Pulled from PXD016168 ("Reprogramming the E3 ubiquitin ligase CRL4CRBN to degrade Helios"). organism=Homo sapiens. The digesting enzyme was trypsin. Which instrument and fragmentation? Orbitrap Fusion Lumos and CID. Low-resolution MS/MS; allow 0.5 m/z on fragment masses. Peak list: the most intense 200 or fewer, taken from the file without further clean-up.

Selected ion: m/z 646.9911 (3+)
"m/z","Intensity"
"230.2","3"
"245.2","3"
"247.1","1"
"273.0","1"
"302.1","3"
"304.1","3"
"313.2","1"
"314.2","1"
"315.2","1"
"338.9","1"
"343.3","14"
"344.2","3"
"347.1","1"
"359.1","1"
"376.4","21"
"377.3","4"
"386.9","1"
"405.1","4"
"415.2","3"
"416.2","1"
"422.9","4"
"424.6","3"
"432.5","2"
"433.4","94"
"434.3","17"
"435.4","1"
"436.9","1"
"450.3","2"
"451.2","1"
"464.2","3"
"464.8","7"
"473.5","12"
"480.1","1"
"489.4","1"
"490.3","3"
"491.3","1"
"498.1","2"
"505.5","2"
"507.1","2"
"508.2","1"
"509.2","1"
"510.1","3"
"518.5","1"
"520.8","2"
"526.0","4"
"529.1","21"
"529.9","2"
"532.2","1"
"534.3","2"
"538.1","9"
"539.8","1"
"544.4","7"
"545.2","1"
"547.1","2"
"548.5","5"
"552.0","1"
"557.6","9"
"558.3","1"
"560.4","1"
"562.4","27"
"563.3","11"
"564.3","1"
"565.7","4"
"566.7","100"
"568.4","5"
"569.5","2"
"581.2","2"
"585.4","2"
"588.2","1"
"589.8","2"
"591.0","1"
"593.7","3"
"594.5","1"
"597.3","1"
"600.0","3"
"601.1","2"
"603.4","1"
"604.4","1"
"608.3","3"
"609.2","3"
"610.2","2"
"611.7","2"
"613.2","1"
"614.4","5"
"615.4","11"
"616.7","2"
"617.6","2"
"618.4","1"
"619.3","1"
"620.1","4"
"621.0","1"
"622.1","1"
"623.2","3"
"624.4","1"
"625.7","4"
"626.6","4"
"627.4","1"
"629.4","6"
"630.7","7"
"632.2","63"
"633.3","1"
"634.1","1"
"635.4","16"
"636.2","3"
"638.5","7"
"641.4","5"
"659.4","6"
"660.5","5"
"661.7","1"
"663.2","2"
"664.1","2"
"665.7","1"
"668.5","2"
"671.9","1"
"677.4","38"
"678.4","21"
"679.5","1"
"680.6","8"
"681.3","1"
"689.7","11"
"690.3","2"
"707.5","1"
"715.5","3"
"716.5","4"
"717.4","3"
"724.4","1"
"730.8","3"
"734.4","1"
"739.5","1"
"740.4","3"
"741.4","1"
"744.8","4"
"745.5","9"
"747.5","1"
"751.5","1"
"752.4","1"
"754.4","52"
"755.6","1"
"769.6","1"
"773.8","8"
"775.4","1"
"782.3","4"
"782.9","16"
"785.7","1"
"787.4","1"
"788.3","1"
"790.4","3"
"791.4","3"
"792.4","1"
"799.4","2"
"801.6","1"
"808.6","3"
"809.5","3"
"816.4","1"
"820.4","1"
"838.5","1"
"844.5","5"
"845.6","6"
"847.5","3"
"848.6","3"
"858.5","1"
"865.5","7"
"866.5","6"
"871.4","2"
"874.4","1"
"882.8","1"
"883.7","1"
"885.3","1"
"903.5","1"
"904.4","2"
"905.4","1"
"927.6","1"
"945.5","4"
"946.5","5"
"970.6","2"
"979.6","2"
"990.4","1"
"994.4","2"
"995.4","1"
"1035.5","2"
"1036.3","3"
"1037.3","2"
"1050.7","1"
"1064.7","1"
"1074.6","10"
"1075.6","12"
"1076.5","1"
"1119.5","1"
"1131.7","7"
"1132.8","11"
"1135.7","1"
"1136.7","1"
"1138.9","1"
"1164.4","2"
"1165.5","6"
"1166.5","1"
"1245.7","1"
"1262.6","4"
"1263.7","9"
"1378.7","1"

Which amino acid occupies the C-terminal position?
Lysine (K)

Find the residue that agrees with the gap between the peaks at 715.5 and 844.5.
The peaks are 129.0 apart, matching glutamate (E) with residue mass 129.0.

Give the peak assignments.
m/z 376.4: y1 +K[+229.1629]
m/z 433.4: y2 +G
m/z 562.4: y3 +E
m/z 677.4: y4 +D
m/z 808.6: y5 +M
m/z 865.5: y6 +G
m/z 994.4: y7 +E
m/z 343.3: b1 +[+229.1629]-L
m/z 568.4: b3 +PQ
m/z 715.5: b4 +M[+15.9949]
m/z 844.5: b5 +E
m/z 945.5: b6 +T
m/z 473.5: b6 2+
m/z 1074.6: b7 +E
m/z 538.1: b7 2+
m/z 1131.7: b8 +G
m/z 566.7: b8 2+
m/z 1262.6: b9 +M
m/z 632.2: b9 2+
m/z 689.7: b10 2+ +D
m/z 544.4: y3-H2O
m/z 659.4: y4-H2O
m/z 791.4: y5-NH3
m/z 529.1: b7-H2O 2+
m/z 557.6: b8-H2O 2+
m/z 680.6: b10-H2O 2+
m/z 377.3: y1 iso1
m/z 434.3: y2 iso1
m/z 563.3: y3 iso1
m/z 569.5: b3 iso1
m/z 678.4: y4 iso1
m/z 792.4: y5-NH3 iso1
m/z 995.4: y7 iso1

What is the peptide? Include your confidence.
[+229.1629]-LPQM[+15.9949]ETEGMDEGK[+229.1629]
Conf.: high

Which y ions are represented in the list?
y1, y2, y3, y4, y5, y6 and y7.

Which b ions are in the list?
b1, b3, b4, b5, b6, b7, b8, b9 and b10.

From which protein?
E3 ubiquitin-protein ligase UBR4 (UBR4, Q5T4S7), residues 2596 to 2608.

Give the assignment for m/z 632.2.
The ion at m/z 632.2 is b9 2+, corresponding to the first 9 residues (LPQMETEGM), charge 2+.